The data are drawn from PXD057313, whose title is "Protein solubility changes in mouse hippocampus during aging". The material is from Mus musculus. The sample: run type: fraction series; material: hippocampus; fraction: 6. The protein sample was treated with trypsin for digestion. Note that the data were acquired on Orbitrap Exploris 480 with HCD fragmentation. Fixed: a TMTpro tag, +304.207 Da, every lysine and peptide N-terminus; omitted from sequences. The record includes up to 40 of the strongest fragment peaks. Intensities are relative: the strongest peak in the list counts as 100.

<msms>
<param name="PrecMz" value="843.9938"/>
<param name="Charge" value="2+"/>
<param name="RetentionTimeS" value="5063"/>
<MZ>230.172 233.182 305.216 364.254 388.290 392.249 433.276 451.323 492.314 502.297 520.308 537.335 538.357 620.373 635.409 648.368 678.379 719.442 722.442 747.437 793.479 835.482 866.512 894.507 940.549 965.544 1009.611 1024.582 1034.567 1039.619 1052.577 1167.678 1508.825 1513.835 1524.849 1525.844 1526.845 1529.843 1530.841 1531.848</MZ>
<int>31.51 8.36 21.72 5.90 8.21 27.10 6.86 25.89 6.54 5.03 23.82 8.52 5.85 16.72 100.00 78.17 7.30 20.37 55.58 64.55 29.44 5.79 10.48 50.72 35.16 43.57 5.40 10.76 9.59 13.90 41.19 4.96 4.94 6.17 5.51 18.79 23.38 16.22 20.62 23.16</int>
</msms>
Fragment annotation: 305.216 -> tag ion | 364.254 -> a1 | 392.249 -> b1 | 451.323 -> y1 | 492.314 -> a2 | 502.297 -> b2-H2O | 520.308 -> b2 | 538.357 -> y2 | 620.373 -> a3 | 635.409 -> y3 | 648.368 -> b3 | 719.442 -> a4 | 722.442 -> y4 | 747.437 -> b4 | 793.479 -> y5 | 835.482 -> prec-NH3(2+) | 866.512 -> a5 | 894.507 -> b5 | 940.549 -> y6 | 965.544 -> b6 | 1024.582 -> a7 | 1034.567 -> b7-H2O | 1039.619 -> y7 | 1052.577 -> b7 | 1167.678 -> y8
Candidates, best first:
#1 SQQVFASPSK, almost certain, 99%
Precursor error: +7.9 ppm